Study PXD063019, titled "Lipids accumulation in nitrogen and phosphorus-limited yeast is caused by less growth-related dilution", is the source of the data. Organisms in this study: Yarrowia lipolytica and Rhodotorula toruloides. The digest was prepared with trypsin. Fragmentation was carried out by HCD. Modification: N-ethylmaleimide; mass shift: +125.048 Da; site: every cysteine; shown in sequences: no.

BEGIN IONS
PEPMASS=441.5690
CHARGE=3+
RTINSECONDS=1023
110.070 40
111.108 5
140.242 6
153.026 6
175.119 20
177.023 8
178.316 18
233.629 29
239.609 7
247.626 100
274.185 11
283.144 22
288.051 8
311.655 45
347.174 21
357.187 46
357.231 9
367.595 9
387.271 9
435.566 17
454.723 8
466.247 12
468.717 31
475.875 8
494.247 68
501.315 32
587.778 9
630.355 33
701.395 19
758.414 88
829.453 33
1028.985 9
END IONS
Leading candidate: RAEHAGAENLVR
Certainty: very strong
Modified residues: none; Formula: C54H91N21O18; Monoisotopic mass: 1321.6851 Da; Precursor mass error: +0.1 ppm; Share of listed intensity explained: 81%; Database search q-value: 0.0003; Measured neutral mass: 1321.685 Da
Assigned peaks:
- imm(H), 110.070
- y1, 175.119
- b4++, 247.626
- y2, 274.185
- b5++, 283.144
- b6++, 311.655
- b7++, 347.174
- b3, 357.187
- y3, 387.271
- precursor-H2O+++, 435.566
- b9++, 468.717
- b4, 494.247
- y4, 501.315
- y5, 630.355
- y6, 701.395
- y7, 758.414
- y8, 829.453